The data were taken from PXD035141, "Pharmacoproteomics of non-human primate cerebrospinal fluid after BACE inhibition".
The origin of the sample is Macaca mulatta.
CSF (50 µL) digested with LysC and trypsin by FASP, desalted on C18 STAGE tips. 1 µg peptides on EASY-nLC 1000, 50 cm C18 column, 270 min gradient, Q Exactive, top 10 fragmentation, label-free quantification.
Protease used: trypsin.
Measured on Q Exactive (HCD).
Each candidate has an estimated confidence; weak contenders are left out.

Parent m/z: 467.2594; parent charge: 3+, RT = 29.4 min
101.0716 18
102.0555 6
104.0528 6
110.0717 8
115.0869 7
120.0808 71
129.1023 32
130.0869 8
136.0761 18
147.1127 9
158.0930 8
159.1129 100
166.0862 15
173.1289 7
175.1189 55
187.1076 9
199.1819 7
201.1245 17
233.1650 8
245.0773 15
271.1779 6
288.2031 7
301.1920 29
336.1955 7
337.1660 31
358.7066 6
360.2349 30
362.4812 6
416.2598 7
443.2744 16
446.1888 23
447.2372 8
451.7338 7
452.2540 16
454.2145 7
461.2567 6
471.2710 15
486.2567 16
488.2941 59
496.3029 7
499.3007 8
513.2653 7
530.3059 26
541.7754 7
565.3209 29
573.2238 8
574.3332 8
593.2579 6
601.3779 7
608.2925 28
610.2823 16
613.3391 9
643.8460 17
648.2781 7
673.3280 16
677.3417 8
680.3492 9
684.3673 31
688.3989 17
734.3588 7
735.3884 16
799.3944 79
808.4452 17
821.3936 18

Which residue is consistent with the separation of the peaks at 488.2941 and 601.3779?
The two peaks differ by 113.0838; this matches leucine or isoleucine (L/I), residue mass 113.0841.

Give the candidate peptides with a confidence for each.
LLRDADDLQK[+57.0215]R
Match confidence: very likely

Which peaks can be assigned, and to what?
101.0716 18 imm Q
102.0555 6 ?
104.0528 6 ?
110.0717 8 ?
115.0869 7 ?
120.0808 71 ?
129.1023 32 ?
130.0869 8 ?
136.0761 18 ?
147.1127 9 ?
158.0930 8 y(1)-NH3
159.1129 100 ?
166.0862 15 ?
173.1289 7 ?
175.1189 55 y(1)
187.1076 9 ?
199.1819 7 a(2)
201.1245 17 ?
233.1650 8 ?
245.0773 15 ?
271.1779 6 ?
288.2031 7 ?
301.1920 29 y(4)++
336.1955 7 ?
337.1660 31 ?
358.7066 6 y(5)++
360.2349 30 y(2)
362.4812 6 ?
416.2598 7 ?
443.2744 16 ?
446.1888 23 ?
447.2372 8 ?
451.7338 7 y(7)++
452.2540 16 ?
454.2145 7 ?
461.2567 6 prec-H2O+++
471.2710 15 y(3)-NH3
486.2567 16 ?
488.2941 59 y(3)
496.3029 7 ?
499.3007 8 ?
513.2653 7 ?
530.3059 26 ?
541.7754 7 ?
565.3209 29 ?
573.2238 8 ?
574.3332 8 ?
593.2579 6 ?
601.3779 7 y(4)
608.2925 28 ?
610.2823 16 ?
613.3391 9 ?
643.8460 17 y(10)++
648.2781 7 ?
673.3280 16 ?
677.3417 8 ?
680.3492 9 ?
684.3673 31 b(6)
688.3989 17 ?
734.3588 7 ?
735.3884 16 ?
799.3944 79 b(7)
808.4452 17 ?
821.3936 18 ?

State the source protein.
Apolipoprotein E (APOE, Q28502), residues 166 to 176.

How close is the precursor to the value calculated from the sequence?
m/z calculated: 467.2599. Resulting error: -1.1 ppm.

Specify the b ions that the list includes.
b6 and b7.

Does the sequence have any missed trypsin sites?
No cut occurred after R3, so the count is 1.